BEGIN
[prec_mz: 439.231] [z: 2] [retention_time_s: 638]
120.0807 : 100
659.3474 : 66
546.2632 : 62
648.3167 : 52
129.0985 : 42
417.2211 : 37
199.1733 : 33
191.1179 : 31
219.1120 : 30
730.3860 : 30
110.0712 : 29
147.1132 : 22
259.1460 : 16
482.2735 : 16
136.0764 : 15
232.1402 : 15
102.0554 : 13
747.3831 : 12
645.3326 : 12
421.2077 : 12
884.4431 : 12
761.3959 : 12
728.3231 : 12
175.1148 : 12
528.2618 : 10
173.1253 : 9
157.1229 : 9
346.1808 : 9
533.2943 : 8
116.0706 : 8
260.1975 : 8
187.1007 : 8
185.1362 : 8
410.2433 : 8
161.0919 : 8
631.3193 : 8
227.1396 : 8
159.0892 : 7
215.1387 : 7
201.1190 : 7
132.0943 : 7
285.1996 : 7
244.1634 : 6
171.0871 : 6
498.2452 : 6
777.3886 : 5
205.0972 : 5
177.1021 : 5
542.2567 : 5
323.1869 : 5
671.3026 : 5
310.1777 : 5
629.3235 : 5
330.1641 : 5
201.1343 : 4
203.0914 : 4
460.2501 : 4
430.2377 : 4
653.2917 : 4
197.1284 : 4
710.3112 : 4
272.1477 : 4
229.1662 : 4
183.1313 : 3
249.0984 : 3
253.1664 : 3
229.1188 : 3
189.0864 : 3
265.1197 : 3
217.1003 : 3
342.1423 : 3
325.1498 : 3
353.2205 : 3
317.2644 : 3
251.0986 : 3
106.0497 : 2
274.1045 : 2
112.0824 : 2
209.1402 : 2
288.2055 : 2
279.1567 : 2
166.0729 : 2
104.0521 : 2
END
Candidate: FAIEAGNR 0.98
Mods: none
Cleavages seen: 5 of 7
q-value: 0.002
Precursor neutral mass: 876.447 Da
Annotation:
346.1808: y3
417.2211: y4
546.2632: y5
659.3474: y6
730.3860: y7
219.1120: b2
265.1197: y5-NH3(2+)
191.1179: a2
102.0554: imm(E)
120.0807: imm(F)

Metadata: The proteins had been digested by trypsin.